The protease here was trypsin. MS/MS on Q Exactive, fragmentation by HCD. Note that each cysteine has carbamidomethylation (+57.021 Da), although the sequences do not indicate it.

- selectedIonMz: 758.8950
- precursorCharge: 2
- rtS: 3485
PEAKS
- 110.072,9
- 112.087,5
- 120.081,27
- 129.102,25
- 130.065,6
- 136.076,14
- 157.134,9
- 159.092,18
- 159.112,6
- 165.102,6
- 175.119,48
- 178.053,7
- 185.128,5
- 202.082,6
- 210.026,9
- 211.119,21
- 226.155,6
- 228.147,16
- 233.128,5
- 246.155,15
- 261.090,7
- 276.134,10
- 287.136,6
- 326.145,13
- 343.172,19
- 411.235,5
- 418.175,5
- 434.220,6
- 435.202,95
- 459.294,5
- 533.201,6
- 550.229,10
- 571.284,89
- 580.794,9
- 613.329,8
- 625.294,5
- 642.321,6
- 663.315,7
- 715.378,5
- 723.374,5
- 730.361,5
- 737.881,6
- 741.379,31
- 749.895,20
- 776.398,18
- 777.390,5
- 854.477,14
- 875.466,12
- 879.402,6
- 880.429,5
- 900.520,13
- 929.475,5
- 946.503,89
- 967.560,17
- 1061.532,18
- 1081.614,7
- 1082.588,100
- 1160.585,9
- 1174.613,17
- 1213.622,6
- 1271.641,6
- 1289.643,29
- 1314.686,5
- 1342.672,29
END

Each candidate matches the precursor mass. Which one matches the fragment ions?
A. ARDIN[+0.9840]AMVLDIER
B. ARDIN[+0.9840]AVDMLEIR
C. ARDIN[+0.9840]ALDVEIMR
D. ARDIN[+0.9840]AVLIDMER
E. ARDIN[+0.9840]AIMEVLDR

ARDIN[+0.9840]AVLIDMER (D). Matched b and y ions stand at 13 for A, 14 for B, 12 for C, 20 for D and 12 for E.

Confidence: 99%
Peaks accounted for:
ion	m/z
y1	175.12
y3	435.20
y4	550.23
y5	663.32
y6	776.40
y7	875.47
y8	946.50
y9	1061.53
y10	1174.61
y11	1289.64
y12^2+	723.37
b2	228.15
b3	343.17
b5	571.28
b6	642.32
b8	854.48
b9	967.56
b10	1082.59
b11	1213.62
b12	1342.67
y2-NH3	287.14
y3-NH3	418.18
y4-NH3	533.20
y8-NH3	929.48
y11-H2O	1271.64
b2-NH3	211.12
b3-NH3	326.15
b6-NH3	625.29
prec-H2O^2+	749.90
internal ME	261.09
immonium R-NH3	112.09